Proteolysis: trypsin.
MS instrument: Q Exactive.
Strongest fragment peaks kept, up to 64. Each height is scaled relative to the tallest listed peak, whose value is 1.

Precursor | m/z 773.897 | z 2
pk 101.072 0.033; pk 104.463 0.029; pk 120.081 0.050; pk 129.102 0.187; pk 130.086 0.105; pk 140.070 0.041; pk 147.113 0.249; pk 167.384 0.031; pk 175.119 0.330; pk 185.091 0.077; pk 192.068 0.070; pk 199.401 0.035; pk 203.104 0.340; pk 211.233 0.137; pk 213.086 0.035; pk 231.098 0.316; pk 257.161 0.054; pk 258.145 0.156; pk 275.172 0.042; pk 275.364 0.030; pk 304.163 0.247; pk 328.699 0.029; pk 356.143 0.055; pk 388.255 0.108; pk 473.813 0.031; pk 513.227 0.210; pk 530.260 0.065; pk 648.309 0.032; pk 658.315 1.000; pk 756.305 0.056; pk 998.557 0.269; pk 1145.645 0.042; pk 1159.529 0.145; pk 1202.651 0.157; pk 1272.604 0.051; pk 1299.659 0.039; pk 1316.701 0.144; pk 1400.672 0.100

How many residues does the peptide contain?
Residues: 13.

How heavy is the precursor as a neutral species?
That works out to 1545.779 Da: (m/z − 1.00728) × 2.

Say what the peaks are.
- Q immonium, 101.072
- F immonium, 120.081
- y1-H2O, 129.102
- y1-NH3, 130.086
- y1, 147.113
- a2, 203.104
- b2-H2O, 213.086
- b2, 231.098
- y2-H2O, 257.161
- y2-NH3, 258.145
- y2, 275.172
- y3, 388.255
- y8, 998.557
- y9, 1145.645
- b10, 1159.529
- y10, 1202.651
- b11, 1272.604
- y11-NH3, 1299.659
- y11, 1316.701
- b12, 1400.672

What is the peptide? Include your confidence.
TENGFLERPDLQK (prob. 0.99)